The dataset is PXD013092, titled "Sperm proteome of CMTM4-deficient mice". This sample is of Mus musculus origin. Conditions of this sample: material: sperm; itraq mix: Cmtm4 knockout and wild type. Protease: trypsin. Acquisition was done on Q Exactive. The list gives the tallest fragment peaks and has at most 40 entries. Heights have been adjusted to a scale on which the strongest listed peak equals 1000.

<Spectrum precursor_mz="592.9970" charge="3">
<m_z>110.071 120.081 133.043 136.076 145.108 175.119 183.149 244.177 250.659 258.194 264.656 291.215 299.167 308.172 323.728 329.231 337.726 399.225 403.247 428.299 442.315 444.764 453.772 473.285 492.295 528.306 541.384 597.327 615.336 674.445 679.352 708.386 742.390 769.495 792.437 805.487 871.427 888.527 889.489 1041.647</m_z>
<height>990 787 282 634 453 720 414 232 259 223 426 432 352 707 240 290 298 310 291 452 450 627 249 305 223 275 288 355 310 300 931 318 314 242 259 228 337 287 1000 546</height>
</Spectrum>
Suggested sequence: (itraq4)-LALVIDHEQYLYR
Confidence in the match: 99%
Modified residues: an iTRAQ 4-plex tag on the N-terminus | Chemical formula: C80[13C]3H129N20[15N]O22 | Monoisotopic mass: 1775.9692 Da | Precursor mass error: -0.0 ppm | Matched intensity: 30% | Bonds covered: 8 of 12 | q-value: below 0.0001 | Protein: Disintegrin and metalloproteinase domain-containing protein 24 (Adam24, Q9R160) | Location: 212-224 | Precursor neutral mass: 1775.969 Da
Fragment annotation:
110.071	H immonium
136.076	Y immonium
145.108	intact tag
175.119	y1
258.194	b1
329.231	b2
442.315	b3
541.384	b4
742.390	y5
769.495	b6
871.427	y6